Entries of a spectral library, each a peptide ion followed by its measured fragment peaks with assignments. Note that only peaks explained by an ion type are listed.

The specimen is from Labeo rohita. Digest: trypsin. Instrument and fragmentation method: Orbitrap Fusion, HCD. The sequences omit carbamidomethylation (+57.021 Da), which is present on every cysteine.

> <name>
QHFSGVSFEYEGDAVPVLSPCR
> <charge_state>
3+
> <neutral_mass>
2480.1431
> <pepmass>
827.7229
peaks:
- (102.054,161) "Imm-E"
- (120.080,427) "Imm-F"
- (136.074,846) "Imm-Y"
- (169.132,513) "int. VP-CO"
- (197.127,434) "int. VP"
- (201.122,182) "int. LS"
- (277.116,199) "int. FE"
- (293.111,337) "int. EY"
- (302.096,195) "int. EGD"
- (414.721,781) "y7++"
- (415.170,163) "y3-NH3"
- (432.199,372) "y3"
- (465.159,326) "int. YEGD"
- (510.231,259) "b9++"
- (519.231,649) "y4"
- (632.313,1000) "y5"
- (639.287,222) "b6-NH3"
- (656.304,480) "b6"
- (725.332,156) "b7-H2O"
- (731.379,241) "y6"
- (742.304,341) "b13++"
- (872.398,165) "b8-H2O"
- (890.409,299) "b8"
- (927.497,288) "y8"
- (998.529,217) "y9"
- (1001.440,202) "b9-H2O"
- (1002.428,371) "b9-NH3"
- (1019.448,820) "b9"
- (1165.488,159) "b10-NH3"
- (1170.580,327) "y11"
- (1182.506,274) "b10"
- (1537.626,153) "b14-NH3"
- (1554.639,169) "b14"
Estimated probability: 0.99